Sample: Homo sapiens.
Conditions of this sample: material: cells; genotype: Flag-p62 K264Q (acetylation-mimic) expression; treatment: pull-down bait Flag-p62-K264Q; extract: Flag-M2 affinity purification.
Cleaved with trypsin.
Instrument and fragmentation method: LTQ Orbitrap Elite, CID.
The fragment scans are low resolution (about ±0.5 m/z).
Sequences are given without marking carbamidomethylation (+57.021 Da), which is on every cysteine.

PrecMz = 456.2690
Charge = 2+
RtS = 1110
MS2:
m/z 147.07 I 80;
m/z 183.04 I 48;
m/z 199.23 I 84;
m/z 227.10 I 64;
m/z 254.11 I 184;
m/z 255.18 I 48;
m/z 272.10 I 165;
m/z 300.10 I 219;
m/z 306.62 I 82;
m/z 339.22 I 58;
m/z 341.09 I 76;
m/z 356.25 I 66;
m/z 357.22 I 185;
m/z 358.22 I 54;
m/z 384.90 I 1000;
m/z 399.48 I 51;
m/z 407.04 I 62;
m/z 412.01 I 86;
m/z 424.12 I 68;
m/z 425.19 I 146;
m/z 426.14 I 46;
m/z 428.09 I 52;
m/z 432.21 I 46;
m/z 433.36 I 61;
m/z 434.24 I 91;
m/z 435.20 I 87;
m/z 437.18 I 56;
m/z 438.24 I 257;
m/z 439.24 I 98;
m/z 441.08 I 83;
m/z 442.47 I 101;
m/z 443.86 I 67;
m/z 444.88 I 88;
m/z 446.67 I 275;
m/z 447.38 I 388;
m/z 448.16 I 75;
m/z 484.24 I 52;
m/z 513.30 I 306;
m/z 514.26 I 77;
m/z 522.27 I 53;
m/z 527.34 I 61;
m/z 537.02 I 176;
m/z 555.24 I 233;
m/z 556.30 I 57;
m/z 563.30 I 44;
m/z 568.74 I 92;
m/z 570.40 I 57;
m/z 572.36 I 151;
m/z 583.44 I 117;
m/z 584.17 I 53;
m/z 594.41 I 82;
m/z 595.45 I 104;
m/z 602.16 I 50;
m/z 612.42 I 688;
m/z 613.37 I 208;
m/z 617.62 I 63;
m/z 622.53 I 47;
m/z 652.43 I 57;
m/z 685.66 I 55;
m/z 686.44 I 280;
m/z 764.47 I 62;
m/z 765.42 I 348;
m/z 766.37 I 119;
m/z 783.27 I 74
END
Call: [+27.9949]-DGVVRPLK [fairly confident, 90%]
Modifications: formylation on the N-terminus
Elemental formula: C40H70N12O12
Calculated monoisotopic mass: 910.5236 Da
Mass error: -0.2 ppm
Share of listed intensity explained: 53%
Cleavages seen: 7 of 7
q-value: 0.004
Protein: Fatty acid synthase (FASN, P49327)
Residues: 1820-1827
Protein's organism: Homo sapiens
Measured neutral mass: 910.523 Da
Stretches of unproven order: none
Interpreted peaks: [(147.07, "y1+ +K"), (357.22, "y3+ +PL"), (513.30, "y4+ +R"), (612.42, "y5+ +V"), (306.62, "y5++"), (356.25, "y6++ +V"), (384.90, "y7++ +G"), (300.10, "b3+ +[+27.9949]-DGV"), (555.24, "b5+ +VR"), (652.43, "b6+ +P"), (765.42, "b7+ +L"), (339.22, "y3-H2O+"), (594.41, "y5-H2O+"), (183.04, "b2-H2O+"), (272.10, "a3+"), (447.38, "prec-H2O++"), (358.22, "y3+ 13C"), (514.26, "y4+ 13C"), (556.30, "b5+ 13C"), (613.37, "y5+ 13C"), (766.37, "b7+ 13C")]